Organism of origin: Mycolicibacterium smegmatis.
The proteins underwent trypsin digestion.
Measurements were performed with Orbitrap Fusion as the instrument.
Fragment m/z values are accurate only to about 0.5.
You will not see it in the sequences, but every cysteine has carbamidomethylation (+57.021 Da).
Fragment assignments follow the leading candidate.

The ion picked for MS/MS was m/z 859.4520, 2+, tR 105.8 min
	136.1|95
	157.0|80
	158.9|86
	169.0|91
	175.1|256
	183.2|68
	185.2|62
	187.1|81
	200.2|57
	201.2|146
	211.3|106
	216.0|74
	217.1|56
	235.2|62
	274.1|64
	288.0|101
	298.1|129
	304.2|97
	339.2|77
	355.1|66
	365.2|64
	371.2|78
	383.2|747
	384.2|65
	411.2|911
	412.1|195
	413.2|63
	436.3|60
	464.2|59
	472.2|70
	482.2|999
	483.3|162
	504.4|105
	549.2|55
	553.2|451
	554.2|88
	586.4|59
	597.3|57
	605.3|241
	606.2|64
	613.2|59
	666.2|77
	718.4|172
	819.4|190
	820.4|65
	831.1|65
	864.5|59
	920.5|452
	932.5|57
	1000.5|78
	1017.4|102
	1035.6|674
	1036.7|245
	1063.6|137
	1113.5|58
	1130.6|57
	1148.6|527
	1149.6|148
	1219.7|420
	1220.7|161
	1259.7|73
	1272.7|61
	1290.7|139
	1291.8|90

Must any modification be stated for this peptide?
Modifications to report: none.

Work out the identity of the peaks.
175.1 y1 +R; 304.2 y2 +E; 504.4 y4 +TV; 605.3 y5 +T; 718.4 y6 +L; 819.4 y7 +T; 920.5 y8 +T; 1035.6 y9 +D; 1148.6 y10 +L; 1219.7 y11 +A; 1290.7 y12 +A; 200.2 b2 +QA; 1000.5 b10; 1113.5 b11 +L; 157.0 y1-H2O; 1130.6 y10-H2O; 1272.7 y12-H2O; 183.2 b2-NH3; 298.1 b3-NH3; 411.2 b4-NH3; 482.2 b5-NH3; 553.2 b6-NH3; 412.1 b4-NH3 13C; 483.3 b5-NH3 13C; 554.2 b6-NH3 13C; 606.2 y5 13C; 820.4 y7 13C; 1036.7 y9 13C; 1149.6 y10 13C; 1220.7 y11 13C; 1291.8 y12 13C

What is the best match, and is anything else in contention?
QADIAALDTTLTTVER (almost certain, 99%)

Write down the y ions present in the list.
y1, y2, y4, y5, y6, y7, y8, y9, y10, y11 and y12.